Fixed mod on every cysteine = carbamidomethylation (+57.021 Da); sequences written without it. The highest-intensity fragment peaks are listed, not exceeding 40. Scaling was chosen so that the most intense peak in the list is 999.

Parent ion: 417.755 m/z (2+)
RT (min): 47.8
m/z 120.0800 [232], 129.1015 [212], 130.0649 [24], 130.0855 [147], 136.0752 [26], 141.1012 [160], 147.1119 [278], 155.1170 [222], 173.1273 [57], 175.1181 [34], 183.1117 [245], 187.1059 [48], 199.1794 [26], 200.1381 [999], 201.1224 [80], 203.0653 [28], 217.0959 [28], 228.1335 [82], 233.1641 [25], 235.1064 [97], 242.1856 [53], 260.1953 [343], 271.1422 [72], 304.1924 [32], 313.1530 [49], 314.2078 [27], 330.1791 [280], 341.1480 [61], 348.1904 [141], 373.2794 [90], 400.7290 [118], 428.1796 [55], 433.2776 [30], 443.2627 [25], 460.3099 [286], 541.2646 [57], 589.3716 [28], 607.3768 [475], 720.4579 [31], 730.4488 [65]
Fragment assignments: 147.1119 [y1], 260.1953 [y2], 373.2794 [y3], 460.3099 [y4], 607.3768 [y5], 304.1924 [y5^2+], 720.4579 [y6], 228.1335 [b2], 129.1015 [y1-18], 130.0855 [y1-17], 242.1856 [y2-18], 589.3716 [y5-18], 200.1381 [a2], 173.1273 [internal-SI-28], 183.1117 [internal-SI-18], 201.1224 [internal-SI], 217.0959 [internal-FS-18], 235.1064 [internal-FS], 314.2078 [internal-SIL], 330.1791 [internal-IFS-18], 348.1904 [internal-IFS], 120.0800 [imm F]
Matches:
1) NIFSILK (98%)
Intensity explained: 79%; Backbone bonds with an ion: 6 of 6; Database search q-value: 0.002

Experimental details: Protease used: trypsin. Which instrument and fragmentation? Orbitrap Exploris 480 and HCD.